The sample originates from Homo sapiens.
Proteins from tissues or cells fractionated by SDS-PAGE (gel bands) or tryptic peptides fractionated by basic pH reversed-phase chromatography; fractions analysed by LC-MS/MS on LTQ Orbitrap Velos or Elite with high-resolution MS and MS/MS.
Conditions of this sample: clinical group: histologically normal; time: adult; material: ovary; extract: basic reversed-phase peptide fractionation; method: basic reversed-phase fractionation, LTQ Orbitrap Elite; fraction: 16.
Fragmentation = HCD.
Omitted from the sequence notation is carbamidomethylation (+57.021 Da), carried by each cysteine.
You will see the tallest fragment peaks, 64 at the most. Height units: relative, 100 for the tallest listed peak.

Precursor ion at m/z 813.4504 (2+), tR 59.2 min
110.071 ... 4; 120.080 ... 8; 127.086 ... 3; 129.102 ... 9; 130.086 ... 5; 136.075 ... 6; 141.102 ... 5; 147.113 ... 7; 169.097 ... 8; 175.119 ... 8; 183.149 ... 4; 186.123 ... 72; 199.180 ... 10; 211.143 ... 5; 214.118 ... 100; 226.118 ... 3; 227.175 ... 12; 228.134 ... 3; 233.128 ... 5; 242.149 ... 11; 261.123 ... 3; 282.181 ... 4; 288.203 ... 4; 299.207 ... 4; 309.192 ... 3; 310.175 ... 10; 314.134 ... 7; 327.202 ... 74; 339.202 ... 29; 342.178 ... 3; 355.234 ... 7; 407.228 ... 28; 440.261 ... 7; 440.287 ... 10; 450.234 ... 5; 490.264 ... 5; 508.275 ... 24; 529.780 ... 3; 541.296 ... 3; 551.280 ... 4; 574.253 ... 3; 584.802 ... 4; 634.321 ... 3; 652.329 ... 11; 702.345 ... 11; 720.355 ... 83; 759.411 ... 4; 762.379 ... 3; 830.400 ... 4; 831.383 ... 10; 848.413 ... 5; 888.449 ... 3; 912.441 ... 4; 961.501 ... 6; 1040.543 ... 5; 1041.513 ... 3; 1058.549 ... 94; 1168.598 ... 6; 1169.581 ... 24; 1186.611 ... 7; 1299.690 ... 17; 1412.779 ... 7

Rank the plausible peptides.
NVILQPLQPDTPYK
Match probability: 99%

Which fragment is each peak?
147.11 y1
310.18 y2
407.23 y3
508.28 y4
720.36 y6
848.41 y7
961.50 y8
1058.55 y9
529.78 y9 2+
1186.61 y10
1299.69 y11
1412.78 y12
214.12 b2
327.20 b3
440.29 b4
129.10 y1-H2O
130.09 y1-NH3
490.26 y4-H2O
702.35 y6-H2O
830.40 y7-H2O
831.38 y7-NH3
1040.54 y9-H2O
1168.60 y10-H2O
1169.58 y10-NH3
584.80 y10-H2O 2+
309.19 b3-H2O
186.12 a2
299.21 a3
183.15 int. PL-CO
199.18 int. IL-CO
211.14 int. PL
226.12 int. QP
227.18 int. IL
233.13 int. PY-CO
242.15 int. LQ
261.12 int. PY
314.13 int. PDT
339.20 int. LQP
355.23 int. ILQ
551.28 int. PLQPD
574.25 int. PDTPY
652.33 int. PLQPDT
136.08 imm. Y